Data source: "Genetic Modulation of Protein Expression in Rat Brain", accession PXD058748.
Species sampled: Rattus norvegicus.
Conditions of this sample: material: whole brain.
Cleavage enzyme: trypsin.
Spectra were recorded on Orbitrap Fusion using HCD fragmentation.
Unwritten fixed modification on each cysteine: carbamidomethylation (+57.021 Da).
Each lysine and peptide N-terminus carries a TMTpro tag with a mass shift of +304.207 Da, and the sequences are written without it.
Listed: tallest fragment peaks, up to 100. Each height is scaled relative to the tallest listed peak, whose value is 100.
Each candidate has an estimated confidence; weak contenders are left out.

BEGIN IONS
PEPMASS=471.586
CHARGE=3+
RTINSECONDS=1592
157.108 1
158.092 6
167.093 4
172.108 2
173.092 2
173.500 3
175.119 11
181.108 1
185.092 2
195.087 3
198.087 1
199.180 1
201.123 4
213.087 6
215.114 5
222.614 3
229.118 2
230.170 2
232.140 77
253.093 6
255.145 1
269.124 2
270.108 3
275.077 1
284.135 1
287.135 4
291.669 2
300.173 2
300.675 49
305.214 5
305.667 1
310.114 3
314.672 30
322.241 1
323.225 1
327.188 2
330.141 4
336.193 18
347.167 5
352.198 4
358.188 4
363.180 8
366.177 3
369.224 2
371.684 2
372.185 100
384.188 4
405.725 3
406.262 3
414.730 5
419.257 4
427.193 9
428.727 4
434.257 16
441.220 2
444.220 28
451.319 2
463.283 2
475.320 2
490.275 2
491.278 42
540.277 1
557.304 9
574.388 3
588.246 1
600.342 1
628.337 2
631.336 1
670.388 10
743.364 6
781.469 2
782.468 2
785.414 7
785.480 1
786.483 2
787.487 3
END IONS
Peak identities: 175.119 (y1 +R), 232.140 (y2 +G), 347.167 (y3 +D), 444.220 (y4 +P), 222.614 (y4 2+), 557.304 (y5 +L), 670.388 (y6 +L), 785.414 (y7 +D), 434.257 (b1 +E), 491.278 (b2 +G), 628.337 (b3 +H), 314.672 (b3 2+), 743.364 (b4 +D), 372.185 (b4 2+), 428.727 (b5 2+ +L), 157.108 (y1-H2O), 158.092 (y1-NH3), 215.114 (y2-NH3), 330.141 (y3-NH3), 427.193 (y4-NH3), 540.277 (y5-NH3), 327.188 (y6-NH3 2+), 305.667 (b3-H2O 2+), 363.180 (b4-H2O 2+), 406.262 (a1), 463.283 (a2), 600.342 (a3), 167.093 (internal-GH-CO), 185.092 (internal-PD-CO), 195.087 (internal-GH), 201.123 (internal-DL-CO), 213.087 (internal-PD), 229.118 (internal-DL), 253.093 (internal-HD), 270.108 (internal-PDG), 310.114 (internal-GHD), 366.177 (internal-HDL), 305.214 (whole tag)
Possible identities:
1) EGHDLLPDGR [very high, 99%]
Formula: C54[13C]7H98N16[15N]2O20; Explained intensity: 75%; Measured neutral mass: 1411.736 Da; Stretches of unproven order: none